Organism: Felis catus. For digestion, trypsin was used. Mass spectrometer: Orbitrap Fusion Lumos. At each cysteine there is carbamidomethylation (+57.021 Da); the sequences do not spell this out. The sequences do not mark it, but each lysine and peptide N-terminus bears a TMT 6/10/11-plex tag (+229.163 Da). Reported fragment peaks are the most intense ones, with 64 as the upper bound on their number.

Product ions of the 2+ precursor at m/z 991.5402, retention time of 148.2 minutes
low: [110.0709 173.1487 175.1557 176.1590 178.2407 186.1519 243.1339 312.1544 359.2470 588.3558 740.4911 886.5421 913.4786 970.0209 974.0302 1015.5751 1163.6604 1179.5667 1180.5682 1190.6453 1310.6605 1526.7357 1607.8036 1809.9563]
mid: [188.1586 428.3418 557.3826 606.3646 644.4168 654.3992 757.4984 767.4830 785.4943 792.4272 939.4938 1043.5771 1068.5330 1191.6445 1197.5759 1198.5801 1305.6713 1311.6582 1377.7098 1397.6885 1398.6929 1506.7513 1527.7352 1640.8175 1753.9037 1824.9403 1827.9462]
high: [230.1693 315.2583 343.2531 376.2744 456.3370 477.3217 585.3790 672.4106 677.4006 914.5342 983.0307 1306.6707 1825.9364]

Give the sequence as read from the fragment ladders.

In neutral form, the 2+ precursor at m/z 991.5402 has a mass of 1981.066 Da.

The y series goes from the C-terminus, and its starting value is water plus a proton (19.018):
y1 376.2744: +357.2566 = K(+229.16)
y2 477.3217: +101.0473 = T
y3 606.3646: +129.0429 = E
y4 677.4006: +71.0360 = A
y5 792.4272: +115.0266 = D
y6 939.4938: +147.0666 = F
y7 1068.5330: +129.0392 = E
y8 1197.5759: +129.0429 = E
y9 1310.6605: +113.0846 = L/I
y10 1397.6885: +87.0280 = S
y11 1526.7357: +129.0472 = E
From the final y ion to the full peptide (MH+): 455.34 = tentatively L/I + L/I, after taking off the terminal +229.16

b-ion ladder, read starting at the N-terminus, from a single proton (1.007):
b1 343.2531: +342.2458 = L/I with the terminal +229.16
b2 456.3370: +113.0839 = L/I
b3 585.3790: +129.0420 = E
b4 672.4106: +87.0316 = S
b5 785.4943: +113.0837 = L/I
b6 914.5342: +129.0399 = E
b7 1043.5771: +129.0429 = E
b8 1190.6453: +147.0682 = F
b9 1305.6713: +115.0260 = D

LIESIEEFDAETK matches; calculated mass 1981.066 Da. The mass differences alone cannot distinguish L from I.

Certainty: 99%
Matched peaks:
intact tag: 230.1693
internal-IE: 243.1339
a1: 315.2583
b1: 343.2531
y1-NH3: 359.2470
y1: 376.2744
a2: 428.3418
b2: 456.3370
y2: 477.3217
a3: 557.3826
b3: 585.3790
y3-H2O: 588.3558
y3: 606.3646
a4: 644.4168
b4-H2O: 654.3992
b4: 672.4106
y4: 677.4006
a5: 757.4984
b5-H2O: 767.4830
b5: 785.4943
y5: 792.4272
a6: 886.5421
b6: 914.5342
y6: 939.4938
precursor-NH3^2: 983.0307
b7: 1043.5771
y7: 1068.5330
y8-H2O: 1179.5667
y8-H2O isotope: 1180.5682
b8: 1190.6453
y8: 1197.5759
y8 isotope: 1198.5801
b9: 1305.6713
y9: 1310.6605
y10: 1397.6885
y11: 1526.7357